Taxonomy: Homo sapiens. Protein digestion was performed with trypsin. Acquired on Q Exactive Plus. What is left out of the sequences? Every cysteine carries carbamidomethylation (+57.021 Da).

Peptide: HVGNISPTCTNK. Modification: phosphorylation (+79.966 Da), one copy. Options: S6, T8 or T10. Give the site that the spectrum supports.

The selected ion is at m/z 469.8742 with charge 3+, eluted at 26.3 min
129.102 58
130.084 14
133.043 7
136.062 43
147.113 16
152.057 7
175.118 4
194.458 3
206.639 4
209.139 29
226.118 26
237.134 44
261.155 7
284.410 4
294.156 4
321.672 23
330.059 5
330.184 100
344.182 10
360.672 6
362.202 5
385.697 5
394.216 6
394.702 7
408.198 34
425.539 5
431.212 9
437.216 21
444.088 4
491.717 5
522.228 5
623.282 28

The site turns out to be S6: HVGNIS(+79.97)PTCTNK. S6 accounts for y6++ at 360.672 and y5 at 623.282, which T8 cannot do. When tested against y6++ at 360.672, y4 at 522.228 and y5 at 623.282, the placement at S6 holds and the placement at T10 does not.

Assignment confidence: 99%
Identified fragments: y1 at 147.113, y2 at 261.155, y3 at 362.202, y4 at 522.228, y5 at 623.282, y6++ at 360.672, b2 at 237.134, b3 at 294.156, b4 at 408.198, y1-H2O at 129.102, y1-NH3 at 130.084, b7-H3PO4++ at 344.182, b8-H3PO4++ at 394.702, a2 at 209.139, p-H3PO4+++ at 437.216, C(cam) immonium at 133.043